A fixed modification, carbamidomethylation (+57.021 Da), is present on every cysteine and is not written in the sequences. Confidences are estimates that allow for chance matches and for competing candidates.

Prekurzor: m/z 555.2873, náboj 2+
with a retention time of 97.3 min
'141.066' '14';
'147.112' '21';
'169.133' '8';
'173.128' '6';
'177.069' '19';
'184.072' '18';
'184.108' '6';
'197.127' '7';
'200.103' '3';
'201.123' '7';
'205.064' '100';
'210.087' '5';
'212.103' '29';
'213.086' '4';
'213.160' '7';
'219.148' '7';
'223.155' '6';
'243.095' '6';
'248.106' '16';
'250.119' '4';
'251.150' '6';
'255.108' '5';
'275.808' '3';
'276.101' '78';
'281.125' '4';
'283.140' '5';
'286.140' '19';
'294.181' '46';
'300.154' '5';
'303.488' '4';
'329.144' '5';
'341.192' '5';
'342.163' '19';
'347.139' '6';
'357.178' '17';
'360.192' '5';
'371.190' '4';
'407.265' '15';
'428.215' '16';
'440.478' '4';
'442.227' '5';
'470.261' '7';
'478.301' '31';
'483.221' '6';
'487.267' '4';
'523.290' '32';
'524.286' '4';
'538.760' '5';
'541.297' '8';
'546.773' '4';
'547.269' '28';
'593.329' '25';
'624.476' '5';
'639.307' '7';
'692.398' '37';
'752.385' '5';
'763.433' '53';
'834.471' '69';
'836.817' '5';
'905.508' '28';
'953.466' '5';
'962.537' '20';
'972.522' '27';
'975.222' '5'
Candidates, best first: {"M(+15.99)GAAAVDALFK": "99%"}
Elemental formula: C49H80N12O15S
Calculated mass: 1108.5587 Da
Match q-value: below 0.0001
Species: Bdellovibrio bacteriovorus
Precursor neutral mass: 1108.560 Da
Residues the ladder does not order: none
Fragment matches:
'141.066' '14' b2-CH4SO;
'147.112' '21' y1;
'169.133' '8' ?;
'173.128' '6' ?;
'177.069' '19' a2;
'184.072' '18' ?;
'184.108' '6' ?;
'197.127' '7' ?;
'200.103' '3' GAA internal;
'201.123' '7' ?;
'205.064' '100' b2;
'210.087' '5' ?;
'212.103' '29' b3-CH4SO;
'213.086' '4' ?;
'213.160' '7' ?;
'219.148' '7' ?;
'223.155' '6' ?;
'243.095' '6' ?;
'248.106' '16' a3;
'250.119' '4' ?;
'251.150' '6' ?;
'255.108' '5' ?;
'275.808' '3' ?;
'276.101' '78' b3;
'281.125' '4' ?;
'283.140' '5' b4-CH4SO;
'286.140' '19' AVD internal;
'294.181' '46' y2;
'300.154' '5' DAL internal;
'303.488' '4' ?;
'329.144' '5' ?;
'341.192' '5' ?;
'342.163' '19' ?;
'347.139' '6' b4;
'357.178' '17' AAVD internal;
'360.192' '5' ?;
'371.190' '4' ?;
'407.265' '15' y3;
'428.215' '16' ?;
'440.478' '4' ?;
'442.227' '5' ?;
'470.261' '7' ?;
'478.301' '31' y4;
'483.221' '6' ?;
'487.267' '4' ?;
'523.290' '32' precursor-CH4SO^2;
'524.286' '4' ?;
'538.760' '5' ?;
'541.297' '8' ?;
'546.773' '4' precursor-NH3^2;
'547.269' '28' ?;
'593.329' '25' y5;
'624.476' '5' ?;
'639.307' '7' b8-CH4SO;
'692.398' '37' y6;
'752.385' '5' ?;
'763.433' '53' y7;
'834.471' '69' y8;
'836.817' '5' ?;
'905.508' '28' y9;
'953.466' '5' ?;
'962.537' '20' y10;
'972.522' '27' ?;
'975.222' '5' ?

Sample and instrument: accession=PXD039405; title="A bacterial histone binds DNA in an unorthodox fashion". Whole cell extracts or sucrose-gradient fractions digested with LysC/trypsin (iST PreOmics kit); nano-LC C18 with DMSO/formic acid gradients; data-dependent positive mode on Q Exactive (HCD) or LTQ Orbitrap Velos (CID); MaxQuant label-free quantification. Experimental condition: organism: Bdellovibrio bacteriovorus; material: cells; extract: whole cell extract; method: Q Exactive, HCD, 120 min gradient. The digesting enzyme was trypsin. The data were collected using HCD fragmentation.